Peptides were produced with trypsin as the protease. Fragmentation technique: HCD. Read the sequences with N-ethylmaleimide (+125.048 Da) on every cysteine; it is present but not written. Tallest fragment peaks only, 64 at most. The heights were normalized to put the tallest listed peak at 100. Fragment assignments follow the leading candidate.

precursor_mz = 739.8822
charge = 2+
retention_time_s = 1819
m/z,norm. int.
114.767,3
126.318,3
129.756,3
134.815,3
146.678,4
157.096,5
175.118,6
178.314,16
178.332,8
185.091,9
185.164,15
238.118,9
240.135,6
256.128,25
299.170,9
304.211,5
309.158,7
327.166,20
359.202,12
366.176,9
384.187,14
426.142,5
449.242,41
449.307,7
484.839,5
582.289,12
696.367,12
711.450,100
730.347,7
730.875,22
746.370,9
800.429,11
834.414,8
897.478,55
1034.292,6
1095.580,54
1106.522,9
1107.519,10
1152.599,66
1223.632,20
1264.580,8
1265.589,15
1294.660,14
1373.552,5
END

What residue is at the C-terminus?
The residue is arginine (R).

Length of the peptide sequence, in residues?
Number of residues: 16.

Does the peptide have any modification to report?
The answer is no.

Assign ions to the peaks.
{"175.118": "y1 +R", "359.202": "y3 +PS", "800.429": "y8", "897.478": "y9 +P", "449.242": "y9 2+", "1095.580": "y11 +PT", "1152.599": "y12 +G", "1223.632": "y13 +A", "1294.660": "y14 +A", "696.367": "y15 2+ +P", "185.091": "b2 +SP", "256.128": "b3 +A", "327.166": "b4 +A", "384.187": "b5 +G", "582.289": "b7 +PT", "238.118": "b3-H2O", "309.158": "b4-H2O", "366.176": "b5-H2O", "157.096": "a2", "299.170": "a4", "730.875": "precursor-H2O 2+", "240.135": "int. PAA"}

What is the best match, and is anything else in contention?
1. SPAAGPTPPTAATPSR (99%)

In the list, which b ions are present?
b2, b3, b4, b5 and b7.

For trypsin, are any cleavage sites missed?
No site was missed.

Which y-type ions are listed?
y1, y3, y8, y9, y11, y12, y13, y14 and y15.